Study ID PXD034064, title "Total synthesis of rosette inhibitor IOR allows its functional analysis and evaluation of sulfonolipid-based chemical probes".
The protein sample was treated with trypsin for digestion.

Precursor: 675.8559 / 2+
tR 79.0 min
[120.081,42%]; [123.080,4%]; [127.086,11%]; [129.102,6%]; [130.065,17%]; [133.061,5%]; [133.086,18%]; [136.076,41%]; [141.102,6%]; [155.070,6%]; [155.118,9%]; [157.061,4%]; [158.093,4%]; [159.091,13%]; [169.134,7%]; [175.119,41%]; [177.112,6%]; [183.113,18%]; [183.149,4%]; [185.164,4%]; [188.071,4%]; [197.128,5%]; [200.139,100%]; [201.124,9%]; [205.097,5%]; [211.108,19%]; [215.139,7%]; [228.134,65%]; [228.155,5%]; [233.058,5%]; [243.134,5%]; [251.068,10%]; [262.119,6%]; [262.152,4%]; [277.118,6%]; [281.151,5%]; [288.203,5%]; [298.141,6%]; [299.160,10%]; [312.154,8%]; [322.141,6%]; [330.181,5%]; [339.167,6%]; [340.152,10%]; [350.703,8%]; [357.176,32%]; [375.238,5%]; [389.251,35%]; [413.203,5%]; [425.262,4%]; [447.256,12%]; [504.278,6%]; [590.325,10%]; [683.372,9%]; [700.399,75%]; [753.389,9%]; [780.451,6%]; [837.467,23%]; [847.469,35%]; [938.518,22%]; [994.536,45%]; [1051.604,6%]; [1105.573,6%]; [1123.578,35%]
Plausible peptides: {"NLEFFPVDTLR": "99%"}
Matched intensity: 64% | Source protein: Methyltransferase type 12 domain-containing protein (PTSG_03719, F2U6E0) | Taxon: Salpingoeca rosetta
Fragment annotation: y1 = 175.119, y2 = 288.203, y3 = 389.251, y4 = 504.278, y6 = 700.399, y6^2 = 350.703, y7 = 847.469, y8 = 994.536, y9 = 1123.578, b2 = 228.134, b3 = 357.176, y1-NH3 = 158.093, y6-NH3 = 683.372, y9-H2O = 1105.573, b2-NH3 = 211.108, b3-H2O = 339.167, b3-NH3 = 340.152, a2 = 200.139, int. PV-CO = 169.134, int. PV = 197.128, int. TL = 215.139, int. LE = 243.134, int. EF = 277.118, int. PVD = 312.154, int. PVDT = 413.203, immonium F = 120.081